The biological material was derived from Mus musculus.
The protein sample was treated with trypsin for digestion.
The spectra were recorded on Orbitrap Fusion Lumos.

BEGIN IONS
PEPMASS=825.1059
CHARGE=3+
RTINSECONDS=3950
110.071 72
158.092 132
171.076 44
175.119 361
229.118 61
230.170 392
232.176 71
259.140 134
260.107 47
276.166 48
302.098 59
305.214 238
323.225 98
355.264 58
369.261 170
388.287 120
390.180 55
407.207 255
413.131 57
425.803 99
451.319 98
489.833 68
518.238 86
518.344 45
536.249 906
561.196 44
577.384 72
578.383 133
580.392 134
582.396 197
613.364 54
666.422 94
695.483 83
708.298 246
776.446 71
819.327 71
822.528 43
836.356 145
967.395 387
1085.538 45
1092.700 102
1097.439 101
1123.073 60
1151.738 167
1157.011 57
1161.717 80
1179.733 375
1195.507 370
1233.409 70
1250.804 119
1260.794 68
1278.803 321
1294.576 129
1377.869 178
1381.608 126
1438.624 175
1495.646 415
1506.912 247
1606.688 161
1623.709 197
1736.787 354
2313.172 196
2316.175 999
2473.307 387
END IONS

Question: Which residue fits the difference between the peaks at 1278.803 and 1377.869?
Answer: The gap amounts to 99.066; the matching residue is valine (V) at residue mass 99.068.

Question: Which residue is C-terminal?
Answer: Arginine, symbol R.

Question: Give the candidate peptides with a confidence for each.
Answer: (+304.21)-K(+304.21)IQGGSVVEMQGDEMTR, 0.99

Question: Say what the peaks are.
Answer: [(536.249, "y4"), (1495.646, "y14"), (2473.307, "parent"), (967.395, "y8"), (1179.733, "b6"), (1195.507, "y10"), (175.119, "y1"), (1736.787, "y16"), (1278.803, "b7"), (407.207, "y3"), (1506.912, "b9"), (708.298, "y6"), (305.214, "whole tag"), (1623.709, "y15"), (1377.869, "b8"), (1438.624, "y13"), (369.261, "b1^2+"), (1151.738, "a6"), (1606.688, "y15-NH3"), (836.356, "y7"), (259.140, "y2-NH3"), (158.092, "y1-NH3"), (1294.576, "y11"), (1381.608, "y12"), (1250.804, "a7"), (1092.700, "b5"), (425.803, "b2^2+"), (518.238, "y4-H2O"), (1161.717, "b6-H2O"), (819.327, "y7-NH3"), (489.833, "b3^2+"), (1260.794, "b7-H2O"), (229.118, "VE internal"), (302.098, "GDE internal"), (390.180, "y3-NH3"), (276.166, "y2"), (260.107, "MQ internal"), (518.344, "b4^2+")]

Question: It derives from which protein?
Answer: Isocitrate dehydrogenase [NADP] cytoplasmic (Idh1, O88844), residues 4 to 20.

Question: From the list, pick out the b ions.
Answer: b1, b2, b3, b4, b5, b6, b7, b8 and b9.

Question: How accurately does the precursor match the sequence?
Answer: The expected m/z is 825.1060, making the error -0.1 ppm.

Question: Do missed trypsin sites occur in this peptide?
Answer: n = 1; after K1.